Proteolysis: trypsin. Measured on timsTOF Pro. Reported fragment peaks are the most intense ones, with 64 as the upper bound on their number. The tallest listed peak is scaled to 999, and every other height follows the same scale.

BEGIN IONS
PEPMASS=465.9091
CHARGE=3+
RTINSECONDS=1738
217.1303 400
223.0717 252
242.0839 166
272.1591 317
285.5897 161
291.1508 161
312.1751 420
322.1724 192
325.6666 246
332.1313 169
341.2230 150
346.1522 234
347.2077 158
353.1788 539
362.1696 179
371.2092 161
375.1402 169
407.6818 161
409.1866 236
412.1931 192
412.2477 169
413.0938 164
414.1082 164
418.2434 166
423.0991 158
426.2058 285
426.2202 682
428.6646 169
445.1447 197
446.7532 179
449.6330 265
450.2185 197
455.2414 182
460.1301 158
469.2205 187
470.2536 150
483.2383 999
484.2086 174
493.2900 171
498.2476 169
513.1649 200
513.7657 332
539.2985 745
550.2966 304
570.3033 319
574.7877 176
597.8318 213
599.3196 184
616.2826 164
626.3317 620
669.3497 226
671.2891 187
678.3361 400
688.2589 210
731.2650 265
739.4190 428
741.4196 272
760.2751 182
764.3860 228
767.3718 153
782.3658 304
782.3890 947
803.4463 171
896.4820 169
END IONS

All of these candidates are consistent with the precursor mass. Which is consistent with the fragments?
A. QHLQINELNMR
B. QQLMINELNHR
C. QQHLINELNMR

B, QQLMINELNHR. Counting the matched b and y ions gives 0 for A, 6 for B and 1 for C.

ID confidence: near certain
Marked peaks:
ion	m/z
y(2)	312.1751
y(5)-H2O++	325.6666
b(3)-NH3	353.1788
y(3)-NH3	409.1866
y(3)	426.2202
b(4)-H2O	483.2383
y(8)++	513.7657
y(4)	539.2985
y(9)++	570.3033
y(6)-H2O	764.3860
y(6)	782.3890